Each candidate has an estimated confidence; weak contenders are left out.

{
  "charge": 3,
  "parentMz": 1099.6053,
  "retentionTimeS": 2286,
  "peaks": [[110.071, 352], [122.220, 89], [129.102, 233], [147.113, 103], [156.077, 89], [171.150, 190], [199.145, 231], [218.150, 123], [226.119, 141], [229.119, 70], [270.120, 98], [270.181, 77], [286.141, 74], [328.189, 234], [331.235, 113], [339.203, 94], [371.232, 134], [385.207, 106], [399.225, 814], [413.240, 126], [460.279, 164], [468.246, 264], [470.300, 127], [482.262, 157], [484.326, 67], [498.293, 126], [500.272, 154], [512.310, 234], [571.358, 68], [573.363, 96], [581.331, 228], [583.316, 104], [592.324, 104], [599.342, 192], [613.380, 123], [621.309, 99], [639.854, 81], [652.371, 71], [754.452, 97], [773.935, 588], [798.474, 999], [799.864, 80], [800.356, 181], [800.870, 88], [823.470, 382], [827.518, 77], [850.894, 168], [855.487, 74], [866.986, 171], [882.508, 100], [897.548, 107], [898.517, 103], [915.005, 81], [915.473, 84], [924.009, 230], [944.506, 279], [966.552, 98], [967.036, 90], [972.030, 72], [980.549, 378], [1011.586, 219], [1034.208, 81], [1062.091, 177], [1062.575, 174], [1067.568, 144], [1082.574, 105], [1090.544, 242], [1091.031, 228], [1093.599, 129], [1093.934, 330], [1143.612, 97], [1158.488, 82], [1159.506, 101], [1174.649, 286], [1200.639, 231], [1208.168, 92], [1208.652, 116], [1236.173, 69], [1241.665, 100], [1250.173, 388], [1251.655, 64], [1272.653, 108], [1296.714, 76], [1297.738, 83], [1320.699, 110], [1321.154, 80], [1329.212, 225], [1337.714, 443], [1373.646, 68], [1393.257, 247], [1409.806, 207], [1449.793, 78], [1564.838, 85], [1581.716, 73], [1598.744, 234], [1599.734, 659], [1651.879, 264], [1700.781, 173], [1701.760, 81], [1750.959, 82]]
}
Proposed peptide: VVEAIKNQAETLIHVSNIYYNVPQIELAK
P(correct): 0.99
Lower-ranked matches: -
Error: +3.8 ppm; Share of listed intensity explained: 67%; Bond coverage: 24 of 28; Neutral mass: 3295.794 Da
Peaks accounted for:
- y(1), 147.113
- y(2), 218.150
- y(3), 331.235
- y(4), 460.279
- y(5), 573.363
- y(7), 798.474
- y(8), 897.548
- y(9), 1011.586
- y(10), 1174.649
- y(11), 1337.714
- y(13), 1564.838
- y(14), 1651.879
- y(15), 1750.959
- y(16)^2+, 944.506
- y(23)^2+, 1329.212
- y(24)^2+, 1393.257
- y(25)^2+, 1449.793
- b(2), 199.145
- b(3), 328.189
- b(4), 399.225
- b(5), 512.310
- b(7), 754.452
- b(8), 882.508
- b(11)^2+, 592.324
- b(12), 1296.714
- b(13), 1409.806
- b(14)^2+, 773.935
- b(15)^2+, 823.470
- b(16)^2+, 866.986
- b(17)^2+, 924.009
- b(18)^2+, 980.549
- b(19)^2+, 1062.091
- b(20)^2+, 1143.612
- b(21)^2+, 1200.639
- b(22)^2+, 1250.173
- y(1)-18, 129.102
- y(11)-17, 1320.699
- b(11)-18^2+, 583.316
- b(12)-18^2+, 639.854
- b(17)-18^2+, 915.005
- b(18)-17^2+, 972.030
- b(22)-17^2+, 1241.665
- a(2), 171.150
- a(4), 371.232
- p-18^3+, 1093.599
- p-17^3+, 1093.934
- internal-PQ, 226.119
- internal-VE, 229.119
- internal-PQI, 339.203
- internal-VEAI, 413.240
- internal-PQIE, 468.246
- internal-PQIEL, 581.331
- internal-PQIELA, 652.371
- immonium H, 110.071

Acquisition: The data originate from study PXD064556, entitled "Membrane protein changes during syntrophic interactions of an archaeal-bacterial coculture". The study covers Nitratidesulfovibrio vulgaris str. Hildenborough and Methanococcus maripaludis S2. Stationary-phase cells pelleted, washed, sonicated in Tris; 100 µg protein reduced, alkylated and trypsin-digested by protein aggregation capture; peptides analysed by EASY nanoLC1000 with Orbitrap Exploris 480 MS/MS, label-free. Experimental condition: treatment: monoculture; material: whole cells; medium: CCMA medium, anaerobic, 37 °C; time: stationary phase. The protease here was trypsin. Note that the data were acquired on Orbitrap Exploris 480 with HCD fragmentation.